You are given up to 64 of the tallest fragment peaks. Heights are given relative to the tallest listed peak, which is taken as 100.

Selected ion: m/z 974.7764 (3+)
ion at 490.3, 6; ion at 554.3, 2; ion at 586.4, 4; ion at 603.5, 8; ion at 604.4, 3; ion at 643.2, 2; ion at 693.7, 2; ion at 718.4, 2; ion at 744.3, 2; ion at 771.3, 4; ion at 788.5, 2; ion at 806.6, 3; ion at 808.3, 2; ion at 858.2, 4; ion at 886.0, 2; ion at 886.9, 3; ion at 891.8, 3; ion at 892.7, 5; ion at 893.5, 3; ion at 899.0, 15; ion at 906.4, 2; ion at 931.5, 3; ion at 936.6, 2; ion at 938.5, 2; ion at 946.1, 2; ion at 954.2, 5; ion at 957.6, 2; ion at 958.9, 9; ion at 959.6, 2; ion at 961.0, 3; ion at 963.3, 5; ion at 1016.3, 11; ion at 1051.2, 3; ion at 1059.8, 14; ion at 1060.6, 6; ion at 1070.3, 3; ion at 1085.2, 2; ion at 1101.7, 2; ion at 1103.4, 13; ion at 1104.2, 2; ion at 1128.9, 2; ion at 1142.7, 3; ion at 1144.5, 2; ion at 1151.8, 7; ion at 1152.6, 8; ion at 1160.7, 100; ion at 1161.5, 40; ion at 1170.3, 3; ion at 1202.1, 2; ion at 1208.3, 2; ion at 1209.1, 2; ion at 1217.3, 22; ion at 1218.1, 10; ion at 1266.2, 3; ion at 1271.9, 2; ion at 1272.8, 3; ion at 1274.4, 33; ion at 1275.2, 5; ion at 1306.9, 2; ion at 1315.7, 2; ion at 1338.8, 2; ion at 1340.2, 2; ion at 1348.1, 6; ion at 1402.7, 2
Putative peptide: DLFNIDSSDSNTDLTNWNVSHVGDTR
P(correct): 0.99
Modified residues: none | Bonds covered: 9 of 25 | Neutral mass: 2921.307 Da | Order not shown by the fragments: D1-L2, S10-N11, T12-R26
Peak annotations: y_21++ at 1160.7, y_23++ at 1274.4, y_22++ at 1217.3, y_24+++ at 899.0, y_19++ at 1059.8, y_20++ at 1103.4, y_18++ at 1016.3, y_17++ at 958.9, b_5 at 603.5, b_4 at 490.3, b_8 at 892.7, y_15++ at 858.2, b_8 isotope at 893.5, b_5 isotope at 604.4

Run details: The study covers Bathymodiolus thermophilus and Bathymodiolus azoricus. Recorded for this sample: material: gill tissue. Enzyme: trypsin. Low-resolution MS/MS; allow 0.5 m/z on fragment masses.